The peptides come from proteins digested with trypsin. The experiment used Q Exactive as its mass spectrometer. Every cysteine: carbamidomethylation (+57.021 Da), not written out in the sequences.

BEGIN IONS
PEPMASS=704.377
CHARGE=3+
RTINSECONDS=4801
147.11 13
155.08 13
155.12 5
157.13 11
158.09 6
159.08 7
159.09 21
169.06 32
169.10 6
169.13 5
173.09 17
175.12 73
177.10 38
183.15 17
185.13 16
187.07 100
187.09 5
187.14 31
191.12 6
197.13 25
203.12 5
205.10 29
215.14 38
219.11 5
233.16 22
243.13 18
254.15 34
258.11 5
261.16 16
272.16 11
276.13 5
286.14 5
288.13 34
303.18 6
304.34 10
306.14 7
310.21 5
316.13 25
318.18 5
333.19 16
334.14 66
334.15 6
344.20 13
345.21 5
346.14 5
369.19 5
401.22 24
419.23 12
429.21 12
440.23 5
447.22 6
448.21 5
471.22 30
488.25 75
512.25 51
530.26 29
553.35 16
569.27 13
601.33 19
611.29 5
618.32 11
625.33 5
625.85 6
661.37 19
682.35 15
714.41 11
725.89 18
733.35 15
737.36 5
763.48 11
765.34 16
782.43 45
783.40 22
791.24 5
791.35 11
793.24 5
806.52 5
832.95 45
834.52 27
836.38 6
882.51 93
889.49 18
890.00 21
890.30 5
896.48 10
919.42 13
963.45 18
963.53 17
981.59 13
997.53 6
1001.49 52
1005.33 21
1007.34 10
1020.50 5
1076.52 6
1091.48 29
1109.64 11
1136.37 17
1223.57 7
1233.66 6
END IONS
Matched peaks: b2 at 187.07; y8 at 882.51; y4 at 488.25; y1 at 175.12; b3 at 334.14; y14^2 at 782.43; y15^2 at 832.95; int(GF-CO) at 177.10; int(LT) at 215.14; b2-H2O at 169.06; int(LT-CO) at 187.14; y4-NH3 at 471.22; int(GF) at 205.10; b5-H2O at 530.26; b3-H2O at 316.13; int(LT-H2O) at 197.13; int(FL-CO) at 233.16; y16^2 iso1 at 890.00; y5 at 601.33; y18^3 at 661.37; y13^2 at 725.89; y16^2 at 889.49; int(IE) at 243.13; int(FL) at 261.16; int(AL) at 185.13; a4 at 419.23; b4-H2O at 429.21; int(AL-CO) at 157.13; y6 at 714.41; a2 at 159.08; a3 at 306.14; int(AP) at 169.10; y1-NH3 at 158.09; b4 at 447.22; y9 at 997.53; y11-NH3 at 1233.66; y11^2 at 625.85; int(GFL) at 318.18; int(PRD) at 369.19; int(APRD) at 440.23
Proposed sequence: EGFLTIEAPRDPALLPSQ(deam)R [80%]
Neutral mass: 2110.109 Da